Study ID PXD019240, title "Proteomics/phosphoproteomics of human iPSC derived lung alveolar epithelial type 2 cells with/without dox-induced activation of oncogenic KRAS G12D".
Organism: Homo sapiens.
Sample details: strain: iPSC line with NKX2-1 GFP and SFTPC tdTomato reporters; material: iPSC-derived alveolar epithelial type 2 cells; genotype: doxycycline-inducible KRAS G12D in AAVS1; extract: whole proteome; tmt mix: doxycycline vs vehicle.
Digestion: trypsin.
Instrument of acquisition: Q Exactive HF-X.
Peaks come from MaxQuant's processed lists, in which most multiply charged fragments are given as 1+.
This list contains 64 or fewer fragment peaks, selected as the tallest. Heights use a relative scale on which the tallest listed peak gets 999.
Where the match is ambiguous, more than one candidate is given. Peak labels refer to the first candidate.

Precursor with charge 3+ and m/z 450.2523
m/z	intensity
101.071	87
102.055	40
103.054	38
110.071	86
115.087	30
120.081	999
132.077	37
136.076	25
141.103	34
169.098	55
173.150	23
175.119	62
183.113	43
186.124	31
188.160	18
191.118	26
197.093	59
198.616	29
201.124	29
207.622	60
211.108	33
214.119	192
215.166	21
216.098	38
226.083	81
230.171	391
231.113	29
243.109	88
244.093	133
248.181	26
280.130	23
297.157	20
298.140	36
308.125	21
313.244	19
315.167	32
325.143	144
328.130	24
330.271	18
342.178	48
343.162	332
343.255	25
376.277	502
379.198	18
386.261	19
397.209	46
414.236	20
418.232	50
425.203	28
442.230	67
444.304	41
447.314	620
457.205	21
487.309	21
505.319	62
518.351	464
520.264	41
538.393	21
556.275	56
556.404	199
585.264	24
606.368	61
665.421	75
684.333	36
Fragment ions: 101.071 is Q immonium, 102.055 is E immonium, 120.081 is F immonium, 186.124 is a(2), 197.093 is b(2)-NH3, 214.119 is b(2), 216.098 is internal-NE-CO, 226.083 is internal-NE-H2O, 230.171 is whole tag, 243.109 is internal-NQ, 244.093 is internal-NE, 315.167 is a(3), 342.178 is internal-VNQ, 343.162 is b(3), 376.277 is y(1), 414.236 is a(4), 425.203 is b(4)-NH3, 442.230 is b(4), 447.314 is y(2), 457.205 is internal-NEVN, 518.351 is y(3), 556.275 is b(5), 665.421 is y(4), 684.333 is b(6)
Candidate: VNEVNQFAAK(tmt)
Match confidence: 99%
Competing matches: none
Modified residues: a TMT 6/10/11-plex tag on K10
Matched intensity: 73%
Protein: Spectrin alpha chain, non-erythrocytic 1 (SPTAN1, Q13813)
Precursor neutral mass: 1347.735 Da
Residues the ladder does not order: V1-N2